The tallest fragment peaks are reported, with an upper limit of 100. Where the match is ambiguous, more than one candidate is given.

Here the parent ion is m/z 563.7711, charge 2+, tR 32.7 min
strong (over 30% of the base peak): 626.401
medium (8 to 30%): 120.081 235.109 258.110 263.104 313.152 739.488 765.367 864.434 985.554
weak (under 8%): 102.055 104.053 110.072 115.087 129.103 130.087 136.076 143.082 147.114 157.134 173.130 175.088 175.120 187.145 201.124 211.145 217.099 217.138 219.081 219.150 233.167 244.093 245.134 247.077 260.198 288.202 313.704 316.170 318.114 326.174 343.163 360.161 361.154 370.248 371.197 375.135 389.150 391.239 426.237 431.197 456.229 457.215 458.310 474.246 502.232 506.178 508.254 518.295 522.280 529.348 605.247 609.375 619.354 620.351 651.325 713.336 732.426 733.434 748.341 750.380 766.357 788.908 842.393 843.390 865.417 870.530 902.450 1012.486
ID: DFVNEMMIK
Probability correct: 0.99
Modified residues: none
Calculated mass: 1125.5199 Da
Matched intensity: 26%
Backbone bonds with an ion: 7 of 8
Protein match: Type-2 serine--tRNA ligase (serS, O30520)
Location: 283-291
Observed mass: 1125.528 Da
Assigned peaks:
- 102.055: imm(E)
- 104.053: imm(M)
- 120.081: imm(F)
- 129.103: y1-H2O
- 130.087: y1-NH3
- 147.114: y1
- 235.109: a2
- 260.198: y2
- 263.104: b2
- 343.163: internal VNE
- 375.135: internal NEM
- 391.239: y3
- 506.178: internal NEMM
- 522.280: y4
- 651.325: y5
- 748.341: y6-NH3
- 765.367: y6
- 864.434: y7
Likely also present: AADMLPAGLLR, charge 2, m/z 564.32; its peaks: b2 143.082, y1 175.120, b3 258.110, y2 288.202, b4 389.150, y4 458.310, b5 502.232, y5 529.348, y6 626.401, y7 739.488, y8 870.530, y9 985.554

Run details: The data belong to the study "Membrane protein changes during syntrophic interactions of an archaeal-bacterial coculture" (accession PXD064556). Species listed for the study: Nitratidesulfovibrio vulgaris str. Hildenborough and Methanococcus maripaludis S2. Recorded for this sample: material: whole cells; medium: CCMA medium, anaerobic, 37 °C; time: stationary phase. The proteins were cleaved with trypsin. Acquisition: HCD on Orbitrap Exploris 480.